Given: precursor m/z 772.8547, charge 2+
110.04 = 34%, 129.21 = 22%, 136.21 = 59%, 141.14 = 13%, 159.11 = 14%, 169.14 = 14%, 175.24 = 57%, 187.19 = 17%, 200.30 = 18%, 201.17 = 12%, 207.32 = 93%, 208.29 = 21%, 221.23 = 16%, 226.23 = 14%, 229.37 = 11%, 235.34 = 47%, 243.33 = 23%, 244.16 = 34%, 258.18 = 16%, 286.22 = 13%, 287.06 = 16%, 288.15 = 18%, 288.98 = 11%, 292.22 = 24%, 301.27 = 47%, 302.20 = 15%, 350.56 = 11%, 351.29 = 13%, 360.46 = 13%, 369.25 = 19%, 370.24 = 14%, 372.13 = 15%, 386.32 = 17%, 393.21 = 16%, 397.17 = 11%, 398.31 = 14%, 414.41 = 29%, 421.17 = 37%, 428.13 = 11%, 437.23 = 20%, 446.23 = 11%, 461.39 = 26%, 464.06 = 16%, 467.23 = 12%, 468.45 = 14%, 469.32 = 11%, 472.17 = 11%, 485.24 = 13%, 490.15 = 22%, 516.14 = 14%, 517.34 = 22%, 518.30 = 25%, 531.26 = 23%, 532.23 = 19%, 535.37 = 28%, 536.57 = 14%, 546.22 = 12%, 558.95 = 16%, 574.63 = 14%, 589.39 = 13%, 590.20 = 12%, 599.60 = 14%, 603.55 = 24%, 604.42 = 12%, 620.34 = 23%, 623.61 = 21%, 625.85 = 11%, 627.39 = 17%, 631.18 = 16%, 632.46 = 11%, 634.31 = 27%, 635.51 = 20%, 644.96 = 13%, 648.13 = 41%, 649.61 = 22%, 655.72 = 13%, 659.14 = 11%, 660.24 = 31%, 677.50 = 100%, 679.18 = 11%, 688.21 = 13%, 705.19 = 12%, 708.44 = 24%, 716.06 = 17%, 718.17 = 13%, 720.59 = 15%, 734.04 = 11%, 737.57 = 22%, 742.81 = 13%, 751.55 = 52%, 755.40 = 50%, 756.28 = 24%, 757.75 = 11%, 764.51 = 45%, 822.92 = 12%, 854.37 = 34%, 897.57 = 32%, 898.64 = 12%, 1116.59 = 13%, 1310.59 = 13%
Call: AYGENIGYSEK[Carbamyl]DR
Confidence in the match: 85%
Modified residues: carbamylation on K11; Molecular formula: C65H97N19O25; Monoisotopic mass: 1543.6903 Da; Precursor error: +2.9 ppm; Matched intensity: 29%; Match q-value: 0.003; Source protein: Sodium/potassium-transporting ATPase subunit beta-1 (Atp1b1, P14094); Species: Mus musculus; Residues the ladder does not order: E4-N5, G7-Y8, S9-E10, K11-D12
Peak assignments: y5 at 677.50, a2 at 207.32, immonium Y at 136.21, y1 at 175.24, b2 at 235.34, b4 or y6++ at 421.17, y7 at 897.57, b5 at 535.37, y3 at 461.39, b5-NH3 at 518.30, b3 at 292.22, y12++ at 737.57, b5-H2O at 517.34, y10++ at 627.39, a4 at 393.21, y11 at 1310.59, y7 isotope at 898.64

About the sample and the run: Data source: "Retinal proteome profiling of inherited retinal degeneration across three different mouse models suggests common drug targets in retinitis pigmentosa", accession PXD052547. Derived from Mus musculus. The proteins had been digested by trypsin. Instrument: Orbitrap Fusion Lumos; fragmentation: HCD. Expect fragment mass errors of up to 0.5 m/z.